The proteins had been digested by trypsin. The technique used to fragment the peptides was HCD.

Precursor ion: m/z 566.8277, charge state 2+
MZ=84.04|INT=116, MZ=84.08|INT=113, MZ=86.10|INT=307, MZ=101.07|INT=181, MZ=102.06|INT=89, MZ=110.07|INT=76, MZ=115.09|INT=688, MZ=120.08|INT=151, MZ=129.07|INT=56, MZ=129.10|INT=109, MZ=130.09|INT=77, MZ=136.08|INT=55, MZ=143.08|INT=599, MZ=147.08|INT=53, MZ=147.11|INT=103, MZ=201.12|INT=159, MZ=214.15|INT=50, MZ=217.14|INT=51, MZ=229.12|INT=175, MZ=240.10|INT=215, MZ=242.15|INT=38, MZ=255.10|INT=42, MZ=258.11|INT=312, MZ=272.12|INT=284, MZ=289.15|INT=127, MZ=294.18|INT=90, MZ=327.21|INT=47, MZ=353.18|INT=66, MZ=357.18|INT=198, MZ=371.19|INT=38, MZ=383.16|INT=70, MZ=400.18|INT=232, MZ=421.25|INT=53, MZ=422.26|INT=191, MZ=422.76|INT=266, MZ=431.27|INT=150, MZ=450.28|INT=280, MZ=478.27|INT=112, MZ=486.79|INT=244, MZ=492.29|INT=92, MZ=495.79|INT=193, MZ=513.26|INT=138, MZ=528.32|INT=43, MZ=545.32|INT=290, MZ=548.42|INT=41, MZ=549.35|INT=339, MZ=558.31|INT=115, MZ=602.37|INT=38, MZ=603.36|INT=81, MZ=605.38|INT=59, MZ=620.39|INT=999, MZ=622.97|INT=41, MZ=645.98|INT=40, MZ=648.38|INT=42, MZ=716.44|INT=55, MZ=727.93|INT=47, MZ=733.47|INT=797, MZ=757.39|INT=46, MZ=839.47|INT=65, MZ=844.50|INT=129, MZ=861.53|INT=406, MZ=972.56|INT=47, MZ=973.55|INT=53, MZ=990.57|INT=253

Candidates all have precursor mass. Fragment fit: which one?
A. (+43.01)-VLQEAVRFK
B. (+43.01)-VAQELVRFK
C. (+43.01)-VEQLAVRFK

C, that is, (+43.01)-VEQLAVRFK. b and y ions that find a matching peak: 10 for A, 8 for B and 15 for C.

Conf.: almost certain
Fragment annotation: immonium E-H2O at 84.04; immonium K-NH3 at 84.08; immonium L/I at 86.10; immonium Q at 101.07; immonium E at 102.06; a1 at 115.09; immonium F at 120.08; y1-H2O at 129.10; y1-NH3 at 130.09; b1 at 143.08; y1 at 147.11; internal QL-CO at 214.15; internal EQ-H2O at 240.10; internal QL at 242.15; internal EQ at 258.11; b2 at 272.12; y2 at 294.18; internal AVR at 327.21; internal EQL-H2O at 353.18; internal EQL at 371.19; b3-NH3 at 383.16; b3 at 400.18; y7-NH3++ at 422.76; y7++ at 431.27; y3 at 450.28; y8-H2O++ at 486.79; y8++ at 495.79; b4 at 513.26; y4 at 549.35; precursor-NH3++ at 558.31; y5-NH3 at 603.36; y5 at 620.39; y6-NH3 at 716.44; y6 at 733.47; b7 at 839.47; y7-NH3 at 844.50; y7 at 861.53; y8-H2O at 972.56; y8-NH3 at 973.55; y8 at 990.57